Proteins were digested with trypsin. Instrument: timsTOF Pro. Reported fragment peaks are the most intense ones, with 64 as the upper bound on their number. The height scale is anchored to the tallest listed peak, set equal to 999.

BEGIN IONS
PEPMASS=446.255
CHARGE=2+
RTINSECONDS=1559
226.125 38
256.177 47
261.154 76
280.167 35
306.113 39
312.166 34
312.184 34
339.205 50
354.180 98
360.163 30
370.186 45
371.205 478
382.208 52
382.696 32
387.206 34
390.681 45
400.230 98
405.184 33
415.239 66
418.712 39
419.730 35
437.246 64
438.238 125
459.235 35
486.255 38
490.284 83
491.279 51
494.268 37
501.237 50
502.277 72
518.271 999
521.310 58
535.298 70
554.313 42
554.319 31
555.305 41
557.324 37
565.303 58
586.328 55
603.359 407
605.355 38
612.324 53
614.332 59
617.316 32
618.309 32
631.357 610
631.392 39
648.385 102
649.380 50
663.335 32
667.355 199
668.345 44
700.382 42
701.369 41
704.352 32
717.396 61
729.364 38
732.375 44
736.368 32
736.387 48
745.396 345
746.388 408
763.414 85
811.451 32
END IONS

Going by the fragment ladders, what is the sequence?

For precursor m/z 446.255 and charge 2+: neutral mass 890.495 Da.

In the b series, reading runs from the N-terminus and begins at a proton (1.007):
b2 256.177: +255.170 = a gap that could be R + V
b3 371.205: +115.028 = D
b4 518.271: +147.066 = F
b5 631.357: +113.086 = L/I
b6 745.396: +114.039 = N
Delta (MH+ - H2O - last b): 128.10 = K

These singly charged ions give only part of the sequence: (255.170 Da)DFLNK. Any L could be I.

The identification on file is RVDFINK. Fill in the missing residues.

255.170: RV, 255.170 by calculation
Peptide mass: 890.497 Da (calculated).

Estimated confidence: highly likely
Peak labels: 256.177 (b2), 261.154 (y2), 354.180 (b3-NH3), 371.205 (b3), 437.246 (precursor-H2O²⁺), 501.237 (b4-NH3), 518.271 (b4), 521.310 (y4), 603.359 (a5), 614.332 (b5-NH3), 631.357 (b5), 717.396 (y6-H2O), 745.396 (b6)